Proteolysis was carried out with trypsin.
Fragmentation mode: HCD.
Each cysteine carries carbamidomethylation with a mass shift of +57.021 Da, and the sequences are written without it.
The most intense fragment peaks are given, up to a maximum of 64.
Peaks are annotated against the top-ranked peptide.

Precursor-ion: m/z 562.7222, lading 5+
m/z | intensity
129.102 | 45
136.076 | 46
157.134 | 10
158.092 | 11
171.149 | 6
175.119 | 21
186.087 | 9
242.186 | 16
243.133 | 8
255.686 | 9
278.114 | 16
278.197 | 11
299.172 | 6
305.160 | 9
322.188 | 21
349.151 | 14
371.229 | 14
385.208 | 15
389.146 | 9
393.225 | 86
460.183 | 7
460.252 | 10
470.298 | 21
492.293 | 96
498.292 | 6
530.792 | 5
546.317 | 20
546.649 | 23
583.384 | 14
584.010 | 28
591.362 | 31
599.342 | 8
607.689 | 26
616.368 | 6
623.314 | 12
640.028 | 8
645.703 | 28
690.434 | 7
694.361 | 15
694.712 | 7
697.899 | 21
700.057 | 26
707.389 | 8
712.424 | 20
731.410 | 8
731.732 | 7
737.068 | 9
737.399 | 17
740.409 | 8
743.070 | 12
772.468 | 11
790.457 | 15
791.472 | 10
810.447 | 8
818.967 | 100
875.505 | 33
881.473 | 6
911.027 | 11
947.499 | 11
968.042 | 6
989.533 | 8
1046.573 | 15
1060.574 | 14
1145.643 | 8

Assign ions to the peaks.
| m/z | ion |
|---|---|
| 175.119 | y1 +R |
| 322.188 | y2 +F |
| 393.225 | y3 +A |
| 492.293 | y4 +V |
| 591.362 | y5 +V |
| 690.434 | y6 +V |
| 791.472 | y7 +T |
| 616.368 | y11^2 |
| 697.899 | y12^2 +Y |
| 790.457 | y14^2 +GK |
| 818.967 | y15^2 +G |
| 546.317 | y15^3 |
| 584.010 | y16^3 +I |
| 911.027 | y17^2 +A |
| 607.689 | y17^3 |
| 968.042 | y18^2 +N |
| 645.703 | y18^3 |
| 700.057 | y19^3 +Y |
| 743.070 | y20^3 +E |
| 242.186 | b2 +LK |
| 371.229 | b3 +E |
| 470.298 | b4 +V |
| 583.384 | b5 +L |
| 712.424 | b6 +E |
| 989.533 | b8 +YN |
| 1060.574 | b9 +A |
| 530.792 | b9^2 |
| 707.389 | b19^3 |
| 740.409 | b20^3 +V |
| 158.092 | y1-NH3 |
| 305.160 | y2-NH3 |
| 186.087 | internal NA |
| 243.133 | internal LE |
| 278.114 | internal YN |
| 299.172 | internal NAI |
| 349.151 | internal YNA |
| 136.076 | imm Y |
| 546.649 | y15^3 13C |

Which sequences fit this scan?
LKEVLEYNAIGGKYNRGLTVVVAFR
Posterior probability: 99%
Not ruled out: none in contention

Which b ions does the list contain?
b2, b3, b4, b5, b6, b8, b9, b19 and b20.

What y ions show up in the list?
y1, y2, y3, y4, y5, y6, y7, y11, y12, y14, y15, y16, y17, y18, y19 and y20.

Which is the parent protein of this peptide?
Farnesyl pyrophosphate synthase (FDPS, P14324), residues 111 to 135.